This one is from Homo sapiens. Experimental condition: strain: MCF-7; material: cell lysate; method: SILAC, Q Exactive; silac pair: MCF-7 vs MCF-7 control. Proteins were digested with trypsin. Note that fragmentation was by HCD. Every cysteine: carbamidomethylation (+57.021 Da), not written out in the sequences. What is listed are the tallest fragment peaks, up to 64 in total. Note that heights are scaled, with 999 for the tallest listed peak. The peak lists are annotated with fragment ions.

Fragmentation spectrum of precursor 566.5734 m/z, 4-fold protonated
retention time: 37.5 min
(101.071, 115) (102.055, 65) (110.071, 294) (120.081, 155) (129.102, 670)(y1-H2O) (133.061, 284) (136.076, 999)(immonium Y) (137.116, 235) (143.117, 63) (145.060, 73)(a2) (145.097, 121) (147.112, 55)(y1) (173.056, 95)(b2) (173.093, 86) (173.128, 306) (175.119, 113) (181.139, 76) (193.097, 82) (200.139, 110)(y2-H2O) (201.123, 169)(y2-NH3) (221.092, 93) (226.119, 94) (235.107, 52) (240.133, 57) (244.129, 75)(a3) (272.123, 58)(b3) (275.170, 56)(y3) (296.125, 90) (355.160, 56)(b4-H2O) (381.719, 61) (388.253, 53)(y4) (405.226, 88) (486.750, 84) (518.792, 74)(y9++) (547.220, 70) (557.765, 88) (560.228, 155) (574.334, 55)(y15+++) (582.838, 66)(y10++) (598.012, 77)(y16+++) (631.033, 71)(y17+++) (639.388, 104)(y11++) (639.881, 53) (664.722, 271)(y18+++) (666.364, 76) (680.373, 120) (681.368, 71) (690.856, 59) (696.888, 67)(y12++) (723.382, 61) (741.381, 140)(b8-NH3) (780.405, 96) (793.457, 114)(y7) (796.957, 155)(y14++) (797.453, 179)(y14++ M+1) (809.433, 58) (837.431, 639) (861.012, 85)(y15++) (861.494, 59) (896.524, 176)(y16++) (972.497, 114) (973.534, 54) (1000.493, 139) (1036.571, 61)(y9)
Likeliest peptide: DGVTVAKSIDLKDKYKNIGAK
Estimated confidence: high
Calculated mass: 2262.2583 Da
Precursor error: +2.7 ppm
Share of listed intensity explained: 48%
Bonds covered: 14 of 20
Source protein: 60 kDa heat shock protein, mitochondrial (HSPD1, P10809)
Species: Homo sapiens
Precursor neutral mass: 2262.264 Da
Order taken from the database: D1-G2, S8-I9, D13-K14, Y15-N17, G19-A20